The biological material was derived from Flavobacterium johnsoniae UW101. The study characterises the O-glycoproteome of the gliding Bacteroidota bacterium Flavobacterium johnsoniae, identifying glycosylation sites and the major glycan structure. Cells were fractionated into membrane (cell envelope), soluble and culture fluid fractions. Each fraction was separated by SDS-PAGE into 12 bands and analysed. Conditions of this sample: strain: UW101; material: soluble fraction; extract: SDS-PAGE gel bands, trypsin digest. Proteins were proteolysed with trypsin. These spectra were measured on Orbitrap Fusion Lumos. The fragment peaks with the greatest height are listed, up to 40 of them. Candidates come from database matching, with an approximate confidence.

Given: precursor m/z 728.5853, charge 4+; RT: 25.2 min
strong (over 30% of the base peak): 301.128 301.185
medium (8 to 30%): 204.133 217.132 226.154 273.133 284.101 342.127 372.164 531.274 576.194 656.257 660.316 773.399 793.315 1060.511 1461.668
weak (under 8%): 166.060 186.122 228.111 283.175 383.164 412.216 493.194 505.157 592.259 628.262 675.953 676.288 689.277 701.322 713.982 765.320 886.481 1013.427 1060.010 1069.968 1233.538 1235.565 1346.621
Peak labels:
186.122,y2-H2O
204.133,y2
226.154,PK internal
273.133,a2
283.175,y3-H2O
301.128,b2
301.185,y3
342.127,PED internal
372.164,b3
412.216,y4-H2O
493.194,HAM(ox)H internal
505.157,PEDM(diox) internal
531.274,y5
576.194,PEDM(diox)A internal
592.259,b5-CH4SO
628.262,a5
656.257,b5
660.316,y6
675.953,b17 3+
676.288,b17 3+ iso1
689.277,PEDM(diox)AL internal
765.320,a6
773.399,y7
793.315,b6
886.481,y8
1013.427,b17 2+
1060.010,y19 2+
1060.511,y19 2+ iso1
1069.968,b18 2+
1235.565,y11
1461.668,y13
Call: YHAM(ox)HHPFTSPKPEDM(diox)ALLETEPGK (75%); alternatively YHAMH(ox)HPFTSPKPEDM(diox)ALLETEPGK (10%)
Measured neutral mass: 2910.312 Da